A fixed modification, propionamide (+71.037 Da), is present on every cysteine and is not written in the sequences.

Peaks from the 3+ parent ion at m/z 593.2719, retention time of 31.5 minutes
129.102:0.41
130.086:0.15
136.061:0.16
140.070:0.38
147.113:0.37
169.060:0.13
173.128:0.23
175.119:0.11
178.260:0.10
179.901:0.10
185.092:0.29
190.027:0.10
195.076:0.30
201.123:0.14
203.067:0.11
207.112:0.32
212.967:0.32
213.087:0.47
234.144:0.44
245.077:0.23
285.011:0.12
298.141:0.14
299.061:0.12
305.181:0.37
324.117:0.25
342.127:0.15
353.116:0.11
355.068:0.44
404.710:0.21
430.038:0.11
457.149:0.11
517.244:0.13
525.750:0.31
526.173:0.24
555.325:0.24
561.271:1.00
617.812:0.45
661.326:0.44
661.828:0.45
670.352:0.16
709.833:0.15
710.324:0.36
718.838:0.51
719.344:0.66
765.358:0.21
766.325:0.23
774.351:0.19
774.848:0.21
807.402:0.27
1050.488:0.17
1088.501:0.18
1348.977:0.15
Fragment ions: y10^2+ at 561.271, y13^2+ 13C at 719.344, y13^2+ at 718.838, b2 at 213.087, y12^2+ 13C at 661.828, y11^2+ at 617.812, y2 at 234.144, y12^2+ at 661.326, y1-H2O at 129.102, y3 at 305.181, y1 at 147.113, y13-NH3^2+ at 710.324, y9^2+ at 525.750, b2-H2O at 195.076, a2 at 185.092, y7 at 807.402, b3-H2O at 324.117, b5-H2O at 526.173, y5 at 555.325, internal ED at 245.077, y14-NH3^2+ at 774.848, y14-H2O^2+ at 774.351, y9 at 1050.488, y6 at 670.352, b3 at 342.127, y13-H2O^2+ at 709.833, y1-NH3 at 130.086, y4-NH3^2+ at 201.123, y9-NH3^2+ at 517.244, b4 at 457.149, internal DS at 203.067
Assignment: (-17.03)-QTEDSLANEHDHLASK - firm, 99%
Molecular formula: C73H112N22O30; Monoisotopic mass: 1776.7915 Da; Share of listed intensity explained: 71%; Bond coverage: 12 of 15; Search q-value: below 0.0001; Source protein: Kinectin 1 (KTN1, A0AAA9SFW6); Residues: 618-633; Taxon: Bos taurus; Residues the ladder does not order: Q1-T2, N8-E9, H12-L13

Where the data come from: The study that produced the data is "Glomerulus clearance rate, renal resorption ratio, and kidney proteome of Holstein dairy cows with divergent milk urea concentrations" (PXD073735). The biological material was derived from Bos taurus. Conditions of this sample: strain: German Holstein; material: kidney cortex and medulla; medium: total mixed ration, 15% crude protein. Cleavage enzyme: trypsin. Acquisition was done on Q Exactive HF.